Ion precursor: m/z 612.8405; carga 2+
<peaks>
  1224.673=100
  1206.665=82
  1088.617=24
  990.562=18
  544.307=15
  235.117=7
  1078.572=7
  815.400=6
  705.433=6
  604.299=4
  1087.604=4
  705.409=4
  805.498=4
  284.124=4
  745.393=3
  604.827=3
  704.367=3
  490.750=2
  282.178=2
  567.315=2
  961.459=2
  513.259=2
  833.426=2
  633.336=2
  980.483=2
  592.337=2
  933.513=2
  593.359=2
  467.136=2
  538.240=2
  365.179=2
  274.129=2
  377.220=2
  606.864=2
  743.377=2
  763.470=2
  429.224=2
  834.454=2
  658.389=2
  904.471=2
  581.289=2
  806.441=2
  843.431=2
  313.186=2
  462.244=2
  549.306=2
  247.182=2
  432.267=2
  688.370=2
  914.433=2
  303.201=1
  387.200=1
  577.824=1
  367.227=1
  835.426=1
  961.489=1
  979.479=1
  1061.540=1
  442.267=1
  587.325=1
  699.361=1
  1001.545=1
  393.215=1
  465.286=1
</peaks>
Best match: HPGEVLAFAGVK, secure, 99%
Modified residues: none
Molecular formula: C57H89N15O15
Calculated monoisotopic mass: 1223.6663 Da
Share of listed intensity explained: 46%
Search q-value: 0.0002
Source protein: Methyltransferase (CCNA_01415, A0A0H3C813)
Residues: 63-74
Stretches of unproven order: G3-V5, F8-A9
Fragment ions: b2 (235.117); b3-H2O (274.129); y3 (303.201); y11(2+) (544.307); y6 (592.337); b6 (633.336); b7 (704.367); y7 (705.433); b8-H2O (833.426); b9-H2O (904.471); b10-H2O (961.489); b10 (979.479); y10 (990.562); b11 (1078.572); y11 (1087.604); precursor (1224.673)

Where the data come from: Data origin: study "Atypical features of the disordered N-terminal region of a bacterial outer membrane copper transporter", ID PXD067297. In terms of species, the sample is from Caulobacter vibrioides NA1000. Sample details: strain: NA1000; medium: PYE. The protease here was trypsin. The data come from timsTOF Pro.